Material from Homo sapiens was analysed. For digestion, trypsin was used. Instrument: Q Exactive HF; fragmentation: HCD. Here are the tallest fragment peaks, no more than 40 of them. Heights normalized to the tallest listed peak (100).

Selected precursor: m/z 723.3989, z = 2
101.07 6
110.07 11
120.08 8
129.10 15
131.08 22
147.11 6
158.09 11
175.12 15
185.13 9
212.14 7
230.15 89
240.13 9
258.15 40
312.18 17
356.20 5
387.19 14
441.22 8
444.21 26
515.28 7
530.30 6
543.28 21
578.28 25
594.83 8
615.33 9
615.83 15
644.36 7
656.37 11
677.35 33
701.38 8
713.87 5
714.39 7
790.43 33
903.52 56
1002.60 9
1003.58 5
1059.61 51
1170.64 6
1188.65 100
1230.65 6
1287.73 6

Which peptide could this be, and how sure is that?
[Carbamidomethyl]-TVEGVLIVHEHR, probability 85%; or anything else, probability 15%

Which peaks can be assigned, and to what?
immonium H at 110.07, a1 at 131.08, y1-NH3 at 158.09, y1 at 175.12, a2 at 230.15, b2-H2O at 240.13, b2 at 258.15, y2 at 312.18, b3 at 387.19, y3 at 441.22, b4 at 444.21, a5 at 515.28, y9^2 at 530.30, b5 at 543.28, y4 at 578.28, y10^2 at 594.83, y11^2 at 644.36, b6 at 656.37, y5 at 677.35, precursor-H2O^2 at 714.39, y6 at 790.43, y7 at 903.52, y8 at 1002.60, y9 at 1059.61, y10-H2O at 1170.64, y10 at 1188.65, y11 at 1287.73

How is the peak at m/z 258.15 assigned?
The m/z 258.15 peak is b2, meaning the first 2 residues (TV), charge 1+.